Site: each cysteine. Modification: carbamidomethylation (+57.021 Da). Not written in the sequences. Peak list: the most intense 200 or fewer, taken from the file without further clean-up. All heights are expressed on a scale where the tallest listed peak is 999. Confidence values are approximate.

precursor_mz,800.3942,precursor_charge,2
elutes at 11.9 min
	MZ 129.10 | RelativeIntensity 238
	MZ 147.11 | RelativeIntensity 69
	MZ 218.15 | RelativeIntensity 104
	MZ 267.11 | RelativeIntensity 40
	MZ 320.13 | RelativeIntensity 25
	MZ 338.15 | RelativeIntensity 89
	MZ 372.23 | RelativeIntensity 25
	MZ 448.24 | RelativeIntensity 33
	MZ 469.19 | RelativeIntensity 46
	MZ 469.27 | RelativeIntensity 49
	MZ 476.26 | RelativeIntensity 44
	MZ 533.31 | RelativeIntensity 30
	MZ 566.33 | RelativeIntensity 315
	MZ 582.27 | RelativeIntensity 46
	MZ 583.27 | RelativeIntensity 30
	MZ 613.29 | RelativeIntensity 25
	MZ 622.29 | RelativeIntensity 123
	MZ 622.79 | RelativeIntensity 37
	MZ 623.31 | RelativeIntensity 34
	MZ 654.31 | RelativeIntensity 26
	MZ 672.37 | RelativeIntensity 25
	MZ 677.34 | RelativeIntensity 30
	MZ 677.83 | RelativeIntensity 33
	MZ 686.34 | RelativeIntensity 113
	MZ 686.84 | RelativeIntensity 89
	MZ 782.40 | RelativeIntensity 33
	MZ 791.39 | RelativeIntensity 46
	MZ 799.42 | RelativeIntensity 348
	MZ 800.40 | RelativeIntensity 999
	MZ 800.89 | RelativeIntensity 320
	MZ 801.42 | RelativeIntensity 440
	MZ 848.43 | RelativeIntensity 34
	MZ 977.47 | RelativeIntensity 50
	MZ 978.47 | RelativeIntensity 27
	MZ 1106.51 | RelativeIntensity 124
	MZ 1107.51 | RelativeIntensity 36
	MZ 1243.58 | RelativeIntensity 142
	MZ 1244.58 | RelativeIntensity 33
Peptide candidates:
1) VEKHEETAVETEAK - very strong, 99%
Molecular formula: C67H110N18O27
Calculated mass: 1598.7788 Da
Matched intensity: 34%
Bond coverage: 8 of 13
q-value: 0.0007
Measured neutral mass: 1598.774 Da
Stretches of unproven order: V1-E2, T7-E10, T11-E12
Annotated peaks: 147.11 y1 +K, 218.15 y2 +A, 448.24 y4 +TE, 848.43 y8, 977.47 y9 +E, 1106.51 y10 +E, 1243.58 y11 +H, 622.29 y11²⁺, 686.34 y12²⁺ +K, 623.31 b5, 129.10 y1-H2O, 613.29 y11-H2O²⁺, 677.34 y12-H2O²⁺, 677.83 y12-NH3²⁺, 476.26 b4-H2O, 791.39 p-H2O²⁺, 267.11 int(HE), 622.79 y11²⁺ M+1, 686.84 y12²⁺ M+1, 1107.51 y10 M+1, 1244.58 y11 M+1

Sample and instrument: The biological material was derived from Nasonia vitripennis. Protease used: trypsin. Spectra from Q Exactive HF.